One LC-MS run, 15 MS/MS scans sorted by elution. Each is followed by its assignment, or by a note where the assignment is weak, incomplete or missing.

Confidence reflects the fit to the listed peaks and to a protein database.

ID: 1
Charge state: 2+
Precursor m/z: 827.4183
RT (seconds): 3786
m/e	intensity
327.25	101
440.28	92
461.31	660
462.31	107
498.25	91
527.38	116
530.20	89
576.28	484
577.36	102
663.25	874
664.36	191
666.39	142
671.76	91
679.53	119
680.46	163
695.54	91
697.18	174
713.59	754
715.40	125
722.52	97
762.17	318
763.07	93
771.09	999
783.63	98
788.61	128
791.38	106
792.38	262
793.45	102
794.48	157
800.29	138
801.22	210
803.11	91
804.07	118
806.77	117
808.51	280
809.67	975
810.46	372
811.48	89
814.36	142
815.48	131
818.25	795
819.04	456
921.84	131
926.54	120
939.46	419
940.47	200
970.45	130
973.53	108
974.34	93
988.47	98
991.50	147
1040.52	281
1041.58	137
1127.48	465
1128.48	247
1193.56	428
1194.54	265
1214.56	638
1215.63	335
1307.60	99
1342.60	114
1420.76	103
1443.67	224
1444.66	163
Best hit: LPTQSSTLYSN[Deamidated]NISK (prob. 80%); or LPTQSSTLYSNN[Deamidated]ISK (prob. 15%)
Fragment ions (top candidate):
b4 440.28
y4 461.31
y4 M+1 462.31
b5 527.38
y5 576.28
y5 M+1 577.36
y6 663.25
y6 M+1 664.36
y12++ 671.76
b7 715.40
y13++ 722.52
y14++ 771.09
parent-H2O++ 818.25
y8 939.46
y8 M+1 940.47
b9-H2O 973.53
b9 991.50
y9 1040.52
y9 M+1 1041.58
y10 1127.48
y10 M+1 1128.48
b11 1193.56
b11 M+1 1194.54
y11 1214.56
y11 M+1 1215.63
b12 1307.60
y12 1342.60
b13 1420.76
y13 1443.67
y13 M+1 1444.66

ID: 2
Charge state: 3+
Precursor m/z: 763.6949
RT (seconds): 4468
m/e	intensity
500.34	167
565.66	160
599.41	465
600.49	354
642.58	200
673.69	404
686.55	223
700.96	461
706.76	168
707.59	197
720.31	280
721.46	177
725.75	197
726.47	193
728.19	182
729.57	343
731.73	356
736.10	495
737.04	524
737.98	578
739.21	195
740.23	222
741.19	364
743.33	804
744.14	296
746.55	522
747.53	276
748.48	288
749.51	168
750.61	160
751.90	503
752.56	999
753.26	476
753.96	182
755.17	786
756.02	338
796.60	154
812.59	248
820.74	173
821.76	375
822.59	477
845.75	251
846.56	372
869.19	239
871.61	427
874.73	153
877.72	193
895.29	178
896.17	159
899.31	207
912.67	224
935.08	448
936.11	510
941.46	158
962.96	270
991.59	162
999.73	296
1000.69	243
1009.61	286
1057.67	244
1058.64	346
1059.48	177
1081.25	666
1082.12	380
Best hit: KYEDIC[Carbamidomethyl]PSTHN[Deamidated]MNVPLVDR (prob. 90%)
Fragment ions:
y5 599.41
b11++ 673.69
y13++ 741.19
b13++ 796.60
y7 812.59
y15++ 877.72
y16++ 935.08
y17++ 999.73
y18++ 1081.25

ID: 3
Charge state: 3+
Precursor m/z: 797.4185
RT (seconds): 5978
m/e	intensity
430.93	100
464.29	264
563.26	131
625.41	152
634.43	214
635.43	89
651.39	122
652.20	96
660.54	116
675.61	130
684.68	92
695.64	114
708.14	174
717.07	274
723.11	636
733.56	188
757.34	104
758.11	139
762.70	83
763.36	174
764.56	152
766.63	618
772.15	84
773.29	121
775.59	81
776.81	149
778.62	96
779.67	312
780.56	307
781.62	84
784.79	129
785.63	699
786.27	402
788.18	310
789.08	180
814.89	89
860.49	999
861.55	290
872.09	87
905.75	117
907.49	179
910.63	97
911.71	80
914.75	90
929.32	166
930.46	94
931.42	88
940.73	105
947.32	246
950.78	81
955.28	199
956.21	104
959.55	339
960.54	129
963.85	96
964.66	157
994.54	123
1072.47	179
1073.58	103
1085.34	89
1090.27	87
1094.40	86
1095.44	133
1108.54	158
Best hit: VKGQVIGIDLGTTNSC[Propionamide]VAVMEGK (prob. 75%)
Fragment ions:
y4 464.29
y5 563.26
b6 625.41
y6 634.43
y6 M+1 635.43
y7 or b15-H2O++ 733.56
y8 907.49
b9 910.63
b18++ 914.75
y9 994.54
b21++ 1094.40
y10 1108.54

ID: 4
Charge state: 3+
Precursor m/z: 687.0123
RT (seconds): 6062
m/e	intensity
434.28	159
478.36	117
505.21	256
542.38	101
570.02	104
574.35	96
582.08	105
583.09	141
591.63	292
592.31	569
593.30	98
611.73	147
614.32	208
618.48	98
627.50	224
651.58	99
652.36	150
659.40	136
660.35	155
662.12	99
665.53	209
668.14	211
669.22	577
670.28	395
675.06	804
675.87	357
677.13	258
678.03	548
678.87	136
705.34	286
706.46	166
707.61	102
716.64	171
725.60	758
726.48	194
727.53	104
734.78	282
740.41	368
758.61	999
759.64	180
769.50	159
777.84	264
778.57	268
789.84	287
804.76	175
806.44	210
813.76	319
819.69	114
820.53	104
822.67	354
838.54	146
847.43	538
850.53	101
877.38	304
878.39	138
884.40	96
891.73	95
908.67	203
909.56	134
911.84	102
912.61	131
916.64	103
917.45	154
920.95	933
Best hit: QVSTPEEIAQVATISAN[Deamidated]GDK (prob. 85%)
Fragment ions:
y4 434.28
y5 505.21
b10++ 542.38
y6 592.31
y6 M+1 593.30
b12++ 627.50
b13++ 678.03
y7 705.34
y7 M+1 706.46
b14-H2O++ 725.60
y8 806.44
b16++ 813.76
y16++ 822.67
y9 877.38
y9 M+1 878.39
b8 884.40
y18++ 916.64

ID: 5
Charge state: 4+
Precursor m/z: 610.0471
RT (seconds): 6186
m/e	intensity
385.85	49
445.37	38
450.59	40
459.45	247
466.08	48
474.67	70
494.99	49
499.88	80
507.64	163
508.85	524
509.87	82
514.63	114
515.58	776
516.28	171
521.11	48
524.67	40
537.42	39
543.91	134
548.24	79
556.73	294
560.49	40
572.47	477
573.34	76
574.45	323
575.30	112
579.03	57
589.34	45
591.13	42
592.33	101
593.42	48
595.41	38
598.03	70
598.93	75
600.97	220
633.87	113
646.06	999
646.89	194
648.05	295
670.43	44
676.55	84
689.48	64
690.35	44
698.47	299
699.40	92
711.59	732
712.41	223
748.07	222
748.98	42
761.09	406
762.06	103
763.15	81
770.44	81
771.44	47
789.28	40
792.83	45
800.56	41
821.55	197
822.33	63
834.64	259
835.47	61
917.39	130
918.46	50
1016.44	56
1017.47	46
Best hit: LHGDSPYFVMFGPD[Methyl]IC[Carbamidomethyl]GPGTKK (prob. 85%)
Fragment ions:
b8++ 459.45
b9++ 508.85
y10++ 543.91
y15+++ 556.73
y11++ 572.47
b10++ 574.45
b6-H2O 589.34
y12++ 646.06
b11++ 648.05
b12++ 676.55
y13++ 711.59
y14++ 761.09
b7 770.44
b7 M+1 771.44
y15++ 834.64
b8 917.39
b8 M+1 918.46
b9 1016.44
b9 M+1 1017.47

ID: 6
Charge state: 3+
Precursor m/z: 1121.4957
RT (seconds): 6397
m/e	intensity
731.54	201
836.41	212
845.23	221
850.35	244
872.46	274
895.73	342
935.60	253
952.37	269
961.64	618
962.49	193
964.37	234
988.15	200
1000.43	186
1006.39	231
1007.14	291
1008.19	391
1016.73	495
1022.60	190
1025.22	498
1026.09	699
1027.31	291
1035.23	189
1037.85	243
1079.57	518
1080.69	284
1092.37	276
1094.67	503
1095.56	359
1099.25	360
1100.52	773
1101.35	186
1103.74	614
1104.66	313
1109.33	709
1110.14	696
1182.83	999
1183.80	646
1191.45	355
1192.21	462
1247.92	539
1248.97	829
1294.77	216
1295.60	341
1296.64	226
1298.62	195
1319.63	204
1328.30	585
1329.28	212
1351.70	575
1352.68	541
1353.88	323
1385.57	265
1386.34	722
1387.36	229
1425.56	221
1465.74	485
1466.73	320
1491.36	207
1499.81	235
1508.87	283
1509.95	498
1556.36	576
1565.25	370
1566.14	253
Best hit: ESESC[Carbamidomethyl]DC[Carbamidomethyl]LQGFQ[Deamidated]MTHSLGGGTGSGM[Oxidation]GTLLISK (prob. 70%); or ESESC[Carbamidomethyl]DC[Carbamidomethyl]LQ[Deamidated]GFQMTHSLGGGTGSGM[Oxidation]GTLLISK (prob. 10%)
Fragment ions (top candidate):
y7 731.54
y18++ 845.23
b7-H2O 850.35
y19++ 895.73
y9 935.60
b17++ 1006.39
y10 1022.60
b18++ 1035.23
y11 1079.57
y11 M+1 1080.69
b9-NH3 or b20++ 1092.37
y22++ 1099.25
b9 1109.33
y24++ 1191.45
y25++ 1247.92
y14 1294.77
y26++ 1328.30
y15 1351.70
y15 M+1 1352.68
y27++ 1385.57
b12-NH3 1425.56
y28++ 1465.74
b29-H2O++ 1499.81
b29++ 1508.87
b30++ 1565.25

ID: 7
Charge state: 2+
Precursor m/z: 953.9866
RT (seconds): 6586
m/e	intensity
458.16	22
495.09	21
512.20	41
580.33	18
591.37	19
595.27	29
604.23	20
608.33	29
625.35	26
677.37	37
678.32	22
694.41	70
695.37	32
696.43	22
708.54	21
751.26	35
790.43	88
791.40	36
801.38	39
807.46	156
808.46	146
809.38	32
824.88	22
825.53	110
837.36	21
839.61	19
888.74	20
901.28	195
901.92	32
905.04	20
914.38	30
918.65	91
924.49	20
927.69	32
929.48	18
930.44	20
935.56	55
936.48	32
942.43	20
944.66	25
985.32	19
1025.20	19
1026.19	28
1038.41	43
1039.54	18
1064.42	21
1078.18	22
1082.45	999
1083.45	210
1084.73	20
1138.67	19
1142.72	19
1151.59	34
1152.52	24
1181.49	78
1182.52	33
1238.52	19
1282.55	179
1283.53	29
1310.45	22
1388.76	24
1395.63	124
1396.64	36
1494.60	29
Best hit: INNAVITVPAYFN[Deamidated]DAQR (prob. 55%); or INNAVITVPAYFNDAQ[Deamidated]R (prob. 40%)
Fragment ions (top candidate):
b5 512.20
y5 604.23
b6-NH3 608.33
b6 625.35
y6 751.26
b8-H2O 807.46
b8 825.53
y7 914.38
y9-H2O 1064.42
y9 1082.45
y9 M+1 1083.45
b11-H2O 1138.67
y10 1181.49
y10 M+1 1182.52
y11 1282.55
y11 M+1 1283.53
y12 1395.63
y12 M+1 1396.64

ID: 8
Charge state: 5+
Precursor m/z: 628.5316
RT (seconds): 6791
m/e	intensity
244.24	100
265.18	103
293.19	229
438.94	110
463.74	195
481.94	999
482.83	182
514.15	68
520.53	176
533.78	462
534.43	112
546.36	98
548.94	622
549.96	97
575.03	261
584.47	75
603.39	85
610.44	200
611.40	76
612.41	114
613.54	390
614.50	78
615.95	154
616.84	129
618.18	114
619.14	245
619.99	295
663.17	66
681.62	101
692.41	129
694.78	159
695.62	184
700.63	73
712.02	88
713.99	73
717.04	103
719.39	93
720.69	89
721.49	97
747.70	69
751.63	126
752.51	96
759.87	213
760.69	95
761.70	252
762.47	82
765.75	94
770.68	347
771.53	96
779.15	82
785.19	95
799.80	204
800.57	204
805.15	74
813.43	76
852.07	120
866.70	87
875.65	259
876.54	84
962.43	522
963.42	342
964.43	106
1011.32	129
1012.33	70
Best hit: TTGIVLDSGDGVSHTVPIYEGYALPHAIVR at M+1 (prob. 90%)
Fragment ions:
y8++ 438.94
y9++ 520.53
y10++ 548.94
y11++ 613.54
y6 692.41
b7 700.63
b15-H2O++ 712.02
y13++ 751.63
b16++ 770.68
y23+++ 813.43
b18++ 875.65

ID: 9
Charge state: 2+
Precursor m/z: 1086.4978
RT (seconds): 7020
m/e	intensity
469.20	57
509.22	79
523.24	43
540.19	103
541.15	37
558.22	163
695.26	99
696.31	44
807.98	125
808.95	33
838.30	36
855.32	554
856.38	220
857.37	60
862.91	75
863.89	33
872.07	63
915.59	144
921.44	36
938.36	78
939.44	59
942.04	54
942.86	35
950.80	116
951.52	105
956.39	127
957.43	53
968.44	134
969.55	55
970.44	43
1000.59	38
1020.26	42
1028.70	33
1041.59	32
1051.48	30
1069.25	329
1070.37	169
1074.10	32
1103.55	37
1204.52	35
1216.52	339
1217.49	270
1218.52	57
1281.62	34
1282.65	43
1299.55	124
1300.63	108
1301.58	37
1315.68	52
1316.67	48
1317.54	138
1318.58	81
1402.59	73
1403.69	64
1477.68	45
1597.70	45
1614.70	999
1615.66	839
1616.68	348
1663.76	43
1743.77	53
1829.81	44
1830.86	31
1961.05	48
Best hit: unknown

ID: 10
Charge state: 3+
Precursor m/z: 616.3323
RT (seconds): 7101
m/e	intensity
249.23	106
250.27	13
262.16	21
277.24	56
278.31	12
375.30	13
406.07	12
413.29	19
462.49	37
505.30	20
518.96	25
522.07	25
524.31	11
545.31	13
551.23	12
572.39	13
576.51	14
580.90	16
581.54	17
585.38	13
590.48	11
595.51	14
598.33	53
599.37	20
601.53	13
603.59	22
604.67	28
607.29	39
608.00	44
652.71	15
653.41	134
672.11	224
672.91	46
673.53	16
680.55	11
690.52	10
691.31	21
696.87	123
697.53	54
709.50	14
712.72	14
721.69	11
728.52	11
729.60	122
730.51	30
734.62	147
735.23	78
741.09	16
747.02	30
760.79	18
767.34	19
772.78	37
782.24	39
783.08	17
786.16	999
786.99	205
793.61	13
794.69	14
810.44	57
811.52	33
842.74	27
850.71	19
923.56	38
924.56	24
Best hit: DLKPEN[Deamidated]LLIDSQGYLK (prob. 65%); or DLKPENLLIDSQ[Deamidated]GYLK (prob. 20%)
Fragment ions (top candidate):
y9++ 518.96
y12++ 697.53
y7 810.44
y8 923.56

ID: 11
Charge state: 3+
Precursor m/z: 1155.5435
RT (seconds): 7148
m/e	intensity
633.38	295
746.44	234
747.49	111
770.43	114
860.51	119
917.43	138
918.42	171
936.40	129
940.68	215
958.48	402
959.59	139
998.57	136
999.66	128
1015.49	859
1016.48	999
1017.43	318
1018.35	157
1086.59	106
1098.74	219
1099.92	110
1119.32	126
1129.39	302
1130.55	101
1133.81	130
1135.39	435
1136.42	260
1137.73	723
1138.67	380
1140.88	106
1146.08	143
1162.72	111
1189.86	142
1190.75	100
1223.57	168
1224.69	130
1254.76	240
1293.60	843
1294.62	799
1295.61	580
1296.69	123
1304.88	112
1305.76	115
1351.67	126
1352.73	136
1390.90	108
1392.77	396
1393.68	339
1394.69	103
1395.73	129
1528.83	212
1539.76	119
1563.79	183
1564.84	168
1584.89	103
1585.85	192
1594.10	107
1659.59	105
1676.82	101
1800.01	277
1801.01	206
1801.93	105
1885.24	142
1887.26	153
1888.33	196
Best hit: FRC[Carbamidomethyl]PEAVFQPSFLGMESSGIHETTYNSIMK at M+1 (prob. 80%); or FRC[Carbamidomethyl]PEAVFQ[Deamidated]PSFLGMESSGIHETTYNSIMK (prob. 5%)
Fragment ions (top candidate):
b7 860.51
b25+++ 958.48
y9 1086.59
b9 1135.39
b9 M+1 1136.42
b21++ 1189.86
y10 1223.57
y10 M+1 1224.69
b23++ 1304.88
b28-H2O++ 1584.89
b28++ 1594.10
b29++ 1659.59

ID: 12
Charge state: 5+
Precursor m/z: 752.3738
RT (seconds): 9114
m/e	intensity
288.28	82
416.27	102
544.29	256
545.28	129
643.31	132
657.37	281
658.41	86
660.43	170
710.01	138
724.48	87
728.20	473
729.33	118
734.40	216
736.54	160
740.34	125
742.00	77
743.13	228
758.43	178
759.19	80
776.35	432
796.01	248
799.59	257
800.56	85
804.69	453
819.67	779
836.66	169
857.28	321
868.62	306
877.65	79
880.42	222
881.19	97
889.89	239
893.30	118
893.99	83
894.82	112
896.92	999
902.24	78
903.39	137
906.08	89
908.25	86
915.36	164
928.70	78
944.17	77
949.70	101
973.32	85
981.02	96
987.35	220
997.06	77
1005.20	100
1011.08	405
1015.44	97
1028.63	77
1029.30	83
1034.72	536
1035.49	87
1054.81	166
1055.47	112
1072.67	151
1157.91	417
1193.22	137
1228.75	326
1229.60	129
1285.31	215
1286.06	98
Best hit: no reliable match

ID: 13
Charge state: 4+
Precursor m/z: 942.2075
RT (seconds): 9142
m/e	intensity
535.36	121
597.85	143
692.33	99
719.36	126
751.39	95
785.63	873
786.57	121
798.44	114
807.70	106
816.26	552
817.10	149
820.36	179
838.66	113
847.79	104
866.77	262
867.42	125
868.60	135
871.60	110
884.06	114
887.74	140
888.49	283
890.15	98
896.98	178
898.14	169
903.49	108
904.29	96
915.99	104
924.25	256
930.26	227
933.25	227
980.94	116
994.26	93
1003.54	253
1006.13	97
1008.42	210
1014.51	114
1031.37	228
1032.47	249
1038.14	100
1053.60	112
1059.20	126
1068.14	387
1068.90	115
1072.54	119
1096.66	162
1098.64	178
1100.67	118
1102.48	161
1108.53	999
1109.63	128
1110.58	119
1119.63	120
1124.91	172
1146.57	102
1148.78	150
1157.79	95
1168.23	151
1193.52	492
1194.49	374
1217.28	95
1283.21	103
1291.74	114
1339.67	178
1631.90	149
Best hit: ESLLPIATSFNTENIESWYPPGHGDVYQSIANSK at M+1 (prob. 75%); or ESLLPIATSFN[Deamidated]TENIESWYPPGHGDVYQSIANSK (prob. 5%)
Fragment ions (top candidate):
y15++ 785.63
b15++ 816.26
b17++ 924.25
y26+++ 980.94
y18++ 1003.54
y19++ 1068.14
b19++ 1098.64
y30+++ 1108.53

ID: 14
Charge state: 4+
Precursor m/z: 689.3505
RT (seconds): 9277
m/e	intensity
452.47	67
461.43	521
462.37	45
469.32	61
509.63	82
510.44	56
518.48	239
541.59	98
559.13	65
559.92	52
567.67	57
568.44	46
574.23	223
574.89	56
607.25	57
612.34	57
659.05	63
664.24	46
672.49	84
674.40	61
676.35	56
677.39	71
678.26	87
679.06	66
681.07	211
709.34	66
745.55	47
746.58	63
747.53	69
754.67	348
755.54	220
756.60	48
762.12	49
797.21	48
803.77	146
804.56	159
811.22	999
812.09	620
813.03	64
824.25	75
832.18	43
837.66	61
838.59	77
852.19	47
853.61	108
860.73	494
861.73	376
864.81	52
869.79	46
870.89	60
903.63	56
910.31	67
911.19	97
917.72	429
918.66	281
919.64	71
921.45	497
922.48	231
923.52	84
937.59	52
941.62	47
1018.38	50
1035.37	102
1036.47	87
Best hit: C[Carbamidomethyl]KD[Methyl]DVFTHLYTLIVNPDNSYVVK (prob. 40%); or C[Carbamidomethyl]KDD[Methyl]VFTHLYTLIVNPDNSYVVK (prob. 40%); or C[Carbamidomethyl]K[Methyl]DDVFTHLYTLIVNPDNSYVVK (prob. 10%)
Fragment ions (top candidate):
y8++ 461.43
y9++ 518.48
b14+++ 574.23
y12++ 681.07
y6 709.34
b12++ 754.67
b13++ 811.22
b14++ 860.73
b15++ 917.72
y8 921.45
y8 M+1 922.48
y9 1035.37

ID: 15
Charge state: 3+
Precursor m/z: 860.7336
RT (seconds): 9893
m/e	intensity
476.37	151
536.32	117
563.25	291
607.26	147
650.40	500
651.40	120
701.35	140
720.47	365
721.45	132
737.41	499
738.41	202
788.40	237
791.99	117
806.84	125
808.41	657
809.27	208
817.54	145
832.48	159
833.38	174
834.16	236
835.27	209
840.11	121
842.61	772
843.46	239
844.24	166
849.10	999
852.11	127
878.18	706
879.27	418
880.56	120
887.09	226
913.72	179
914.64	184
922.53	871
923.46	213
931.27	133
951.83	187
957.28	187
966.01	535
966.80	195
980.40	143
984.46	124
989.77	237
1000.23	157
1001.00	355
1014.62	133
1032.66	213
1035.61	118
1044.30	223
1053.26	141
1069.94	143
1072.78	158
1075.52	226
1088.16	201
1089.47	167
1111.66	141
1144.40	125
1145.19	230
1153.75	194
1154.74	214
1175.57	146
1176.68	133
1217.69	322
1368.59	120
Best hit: LC[Carbamidomethyl]YVALDFEQEMTTAASSSSLEK (prob. 80%); or LC[Carbamidomethyl]YVALDFETEMQTAASSSSLEK (prob. 5%)
Fragment ions (top candidate):
y4 476.37
b4 536.32
y5 563.25
b5 607.26
y6 650.40
y6 M+1 651.40
b6 720.47
b6 M+1 721.45
y7 737.41
y7 M+1 738.41
y8 808.41
y8 M+1 809.27
b14-H2O++ 842.61
b15-H2O++ 878.18
b15++ 887.09
b16++ 922.53
y17++ 931.27
b17++ 966.01
y10 980.40
b19++ 1053.26
y20++ 1072.78
b9 1111.66
b22++ 1217.69
b11 1368.59

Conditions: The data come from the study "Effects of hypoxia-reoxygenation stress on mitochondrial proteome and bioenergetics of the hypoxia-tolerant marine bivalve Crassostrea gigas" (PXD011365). Species: Magallana gigas. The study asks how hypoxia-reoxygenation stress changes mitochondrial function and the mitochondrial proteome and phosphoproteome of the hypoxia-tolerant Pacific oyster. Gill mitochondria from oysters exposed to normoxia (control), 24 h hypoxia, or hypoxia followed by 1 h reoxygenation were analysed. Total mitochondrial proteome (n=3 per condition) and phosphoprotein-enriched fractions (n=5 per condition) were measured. Proteins were digested with trypsin. The peptide ions were fragmented by CID. Low-resolution MS/MS; allow 0.5 m/z on fragment masses.